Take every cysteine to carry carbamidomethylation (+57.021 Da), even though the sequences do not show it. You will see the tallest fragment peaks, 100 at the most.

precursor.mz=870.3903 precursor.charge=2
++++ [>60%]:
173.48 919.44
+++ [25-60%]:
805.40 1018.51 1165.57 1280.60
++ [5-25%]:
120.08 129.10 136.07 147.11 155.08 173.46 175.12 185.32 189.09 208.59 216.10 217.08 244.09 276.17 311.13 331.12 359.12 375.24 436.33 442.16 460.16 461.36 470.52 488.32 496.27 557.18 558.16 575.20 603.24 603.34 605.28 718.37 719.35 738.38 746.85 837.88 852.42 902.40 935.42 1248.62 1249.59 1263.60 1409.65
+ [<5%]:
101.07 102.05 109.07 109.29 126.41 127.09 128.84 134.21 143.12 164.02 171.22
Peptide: SENEDFVNSDDIVTR, almost certain, 99%
Modified residues: none
Formula: C71H110N20O31
Calculated mass: 1738.7646 Da
Error: +0.8 ppm
Share of listed intensity explained: 63%
Bonds covered: 13 of 14
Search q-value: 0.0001
Measured neutral mass: 1738.766 Da
Fragment annotation: 102.05 imm E, 120.08 imm F, 175.12 y1, 189.09 a2, 216.10 internal EN-CO, 217.08 b2, 244.09 internal EN, 276.17 y2, 331.12 b3, 359.12 internal NED, 375.24 y3, 442.16 b4-H2O, 460.16 b4, 488.32 y4, 557.18 b5-H2O, 558.16 b5-NH3, 575.20 b5, 603.34 y5, 718.37 y6, 805.40 y7, 902.40 y8-NH3, 919.44 y8, 1018.51 y9, 1165.57 y10, 1263.60 y11-NH3, 1280.60 y11, 1409.65 y12

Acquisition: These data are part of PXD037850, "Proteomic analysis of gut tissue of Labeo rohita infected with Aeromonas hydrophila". This one is from Labeo rohita. Experimental condition: material: intestine tissue; treatment: vehicle (PBS injection); time: 48 hours post infection. Protease: trypsin. Fragmentation by HCD; spectra measured on Orbitrap Fusion.